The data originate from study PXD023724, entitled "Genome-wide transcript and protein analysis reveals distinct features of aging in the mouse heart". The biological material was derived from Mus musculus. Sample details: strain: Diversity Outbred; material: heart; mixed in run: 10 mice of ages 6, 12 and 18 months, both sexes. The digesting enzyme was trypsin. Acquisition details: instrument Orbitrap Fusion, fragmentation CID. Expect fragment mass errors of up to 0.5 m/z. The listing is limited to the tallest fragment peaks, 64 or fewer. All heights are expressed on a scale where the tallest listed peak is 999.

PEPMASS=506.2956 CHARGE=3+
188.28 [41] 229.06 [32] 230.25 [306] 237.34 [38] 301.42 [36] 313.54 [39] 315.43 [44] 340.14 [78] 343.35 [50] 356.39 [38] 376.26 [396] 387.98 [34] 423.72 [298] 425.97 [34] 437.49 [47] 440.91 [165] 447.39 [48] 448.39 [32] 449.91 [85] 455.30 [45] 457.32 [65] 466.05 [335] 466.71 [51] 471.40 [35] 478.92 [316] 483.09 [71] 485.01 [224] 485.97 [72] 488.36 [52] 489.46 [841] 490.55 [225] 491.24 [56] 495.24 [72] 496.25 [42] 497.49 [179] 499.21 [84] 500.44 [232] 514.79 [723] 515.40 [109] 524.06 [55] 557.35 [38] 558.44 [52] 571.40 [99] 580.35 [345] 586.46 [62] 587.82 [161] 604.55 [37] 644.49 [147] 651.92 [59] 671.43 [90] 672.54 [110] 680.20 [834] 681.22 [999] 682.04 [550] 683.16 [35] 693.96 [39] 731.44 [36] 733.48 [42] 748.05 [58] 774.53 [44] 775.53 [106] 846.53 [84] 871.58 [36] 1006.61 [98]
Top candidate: (tmt)-ISQLYGDLK(tmt), carrying a sodium ion in place of a proton (+21.982 Da) at an undetermined site (90%)
From protein: Succinate dehydrogenase [ubiquinone] flavoprotein subunit, mitochondrial (Sdha, Q8K2B3); Residues: 539-547; Protein's organism: Mus musculus; Precursor neutral mass: 1515.865 Da
Marked peaks:
188.28 [41] [?] 229.06 [32] [?] 230.25 [306] [?] 237.34 [38] [?] 301.42 [36] [?] 313.54 [39] [?] 315.43 [44] [?] 340.14 [78] [?] 343.35 [50] [b(1)] 356.39 [38] [?] 376.26 [396] [y(1)] 387.98 [34] [?] 423.72 [298] [y(5)++] 425.97 [34] [?] 437.49 [47] [?] 440.91 [165] [?] 447.39 [48] [?] 448.39 [32] [?] 449.91 [85] [?] 455.30 [45] [?] 457.32 [65] [?] 466.05 [335] [?] 466.71 [51] [?] 471.40 [35] [?] 478.92 [316] [?] 483.09 [71] [?] 485.01 [224] [?] 485.97 [72] [?] 488.36 [52] [?] 489.46 [841] [y(2)] 490.55 [225] [y(2) isotope] 491.24 [56] [?] 495.24 [72] [?] 496.25 [42] [?] 497.49 [179] [?] 499.21 [84] [?] 500.44 [232] [precursor-H2O+++] 514.79 [723] [b(7)++] 515.40 [109] [?] 524.06 [55] [?] 557.35 [38] [?] 558.44 [52] [b(3)] 571.40 [99] [b(8)++] 580.35 [345] [?] 586.46 [62] [?] 587.82 [161] [y(8)++] 604.55 [37] [?] 644.49 [147] [?] 651.92 [59] [?] 671.43 [90] [b(4)] 672.54 [110] [?] 680.20 [834] [?] 681.22 [999] [?] 682.04 [550] [?] 683.16 [35] [?] 693.96 [39] [?] 731.44 [36] [?] 733.48 [42] [?] 748.05 [58] [?] 774.53 [44] [?] 775.53 [106] [?] 846.53 [84] [y(5)] 871.58 [36] [?] 1006.61 [98] [?]